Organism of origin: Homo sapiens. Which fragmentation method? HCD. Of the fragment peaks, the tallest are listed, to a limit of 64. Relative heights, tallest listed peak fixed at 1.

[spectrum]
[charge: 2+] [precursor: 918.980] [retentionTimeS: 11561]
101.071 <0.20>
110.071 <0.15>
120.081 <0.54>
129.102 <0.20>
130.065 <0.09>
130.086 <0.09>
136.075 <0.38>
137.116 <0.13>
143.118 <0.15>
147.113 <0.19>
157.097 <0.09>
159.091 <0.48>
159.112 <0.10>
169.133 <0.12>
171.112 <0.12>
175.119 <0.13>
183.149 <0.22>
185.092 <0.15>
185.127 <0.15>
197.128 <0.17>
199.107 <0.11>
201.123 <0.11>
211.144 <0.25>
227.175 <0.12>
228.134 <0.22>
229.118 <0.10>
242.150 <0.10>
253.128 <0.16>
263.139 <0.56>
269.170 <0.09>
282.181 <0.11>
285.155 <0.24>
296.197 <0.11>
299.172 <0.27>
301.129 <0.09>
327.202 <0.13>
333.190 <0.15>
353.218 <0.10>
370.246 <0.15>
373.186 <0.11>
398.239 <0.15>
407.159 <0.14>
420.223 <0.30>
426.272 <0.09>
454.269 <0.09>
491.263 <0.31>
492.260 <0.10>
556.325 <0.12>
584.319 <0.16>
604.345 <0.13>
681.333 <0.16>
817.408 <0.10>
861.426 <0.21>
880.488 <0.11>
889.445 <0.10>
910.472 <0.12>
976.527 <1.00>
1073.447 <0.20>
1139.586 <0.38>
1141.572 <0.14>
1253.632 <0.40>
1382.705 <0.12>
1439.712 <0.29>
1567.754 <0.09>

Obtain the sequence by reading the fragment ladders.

Given a precursor m/z of 918.980 and a charge of 2+, the neutral mass equals 1835.945 Da.

y series from the C-terminal end, starting value H2O + H+ (19.018):
y1 147.113: +128.095 = K
y2 333.190: +186.077 = W
y3 420.223: +87.033 = S
y4 491.263: +71.040 = A
y5 604.345: +113.082 = L/I
y 976.527: +372.182 = an unresolved gap
y 1139.586: +163.059 = Y
y 1253.632: +114.046 = N
y 1439.712: +186.080 = W
y 1567.754: +128.042 = tentatively Q, or A + G, order unknown
Mass difference, last y ion to MH+: 269.20 = tentatively L/I + R, order unknown

b ladder as read from the N-terminus, with a proton (1.007) as the base:
b 157.097: +156.090 = tentatively R, or G + V, order unknown
b 327.202: +170.105 = tentatively A + V, or G + L/I, order unknown
b 398.239: +71.037 = A
b 584.319: +186.080 = W
b 861.426: +277.107 = tentatively N + Y, order unknown

b 157.097 plus y 1567.754 differs from the neutral mass plus two protons by 113.11 = L/I
b 327.202 plus y 1567.754 differs from the neutral mass plus two protons by 57.00 = G

These singly charged ions give only part of the sequence: [156.090 Da]LGAWNY[372.182 Da]LASWK. Leu and Ile weigh the same, so both are written L.

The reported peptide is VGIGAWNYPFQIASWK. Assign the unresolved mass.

- VG: calculated 156.090, observed 156.090
- PFQ: calculated 372.180, observed 372.182
Total: 1835.936 Da calculated, 1835.945 Da from the precursor.

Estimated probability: 99%
Identified fragments: 976.527 is y8, 120.081 is F immonium, 159.091 is W immonium, 1253.632 is y10, 136.075 is Y immonium, 1139.586 is y9, 491.263 is y4, 420.223 is y3, 1439.712 is y11, 299.172 is internal GIGA, 228.134 is internal GIG, 861.426 is b8, 101.071 is Q immonium, 129.102 is a2, 147.113 is y1, 584.319 is b6, 681.333 is b7-NH3, 143.118 is internal GI-CO, 333.190 is y2, 398.239 is b5, 185.127 is internal IA, 370.246 is a5, 604.345 is y5, 327.202 is b4, 171.112 is internal GI, 556.325 is a6, 373.186 is internal PFQ, 242.150 is internal QI, 1567.754 is y13, 130.086 is y1-NH3, 301.129 is internal WN, 157.097 is b2